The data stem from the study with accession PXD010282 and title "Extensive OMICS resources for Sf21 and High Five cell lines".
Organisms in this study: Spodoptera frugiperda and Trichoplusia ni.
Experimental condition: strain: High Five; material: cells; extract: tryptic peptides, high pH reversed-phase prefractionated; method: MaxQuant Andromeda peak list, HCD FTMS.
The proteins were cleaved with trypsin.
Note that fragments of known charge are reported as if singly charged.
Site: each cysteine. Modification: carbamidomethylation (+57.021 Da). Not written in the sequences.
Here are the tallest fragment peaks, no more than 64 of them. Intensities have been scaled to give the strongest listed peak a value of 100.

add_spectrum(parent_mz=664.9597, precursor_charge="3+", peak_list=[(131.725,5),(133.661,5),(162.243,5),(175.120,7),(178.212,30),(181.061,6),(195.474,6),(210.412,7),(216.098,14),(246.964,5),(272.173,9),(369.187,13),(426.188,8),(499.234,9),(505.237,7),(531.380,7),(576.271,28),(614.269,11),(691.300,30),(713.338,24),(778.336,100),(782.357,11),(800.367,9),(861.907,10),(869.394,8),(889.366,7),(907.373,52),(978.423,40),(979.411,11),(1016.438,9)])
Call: SQFHNVSSQAESDANSER, probability 0.99
Modifications: none
Monoisotopic mass: 1991.8569 Da
Precursor error: +0.2 ppm
Matched intensity: 72%
Bonds covered: 11 of 17
Protein match: Uncharacterized protein LOC113504566 (LOC113504566, A0A7E5WRE3)
Organism: Trichoplusia ni
Measured neutral mass: 1991.857 Da
Fragment ions: 175.120 y1 | 216.098 b2 | 499.234 b9-H2O++ | 505.237 y4 | 576.271 y5 | 614.269 b5 | 691.300 y6 | 713.338 b6 | 778.336 y7 | 782.357 b7-H2O | 800.367 b7 | 869.394 b8-H2O | 889.366 y8-H2O | 907.373 y8 | 978.423 y9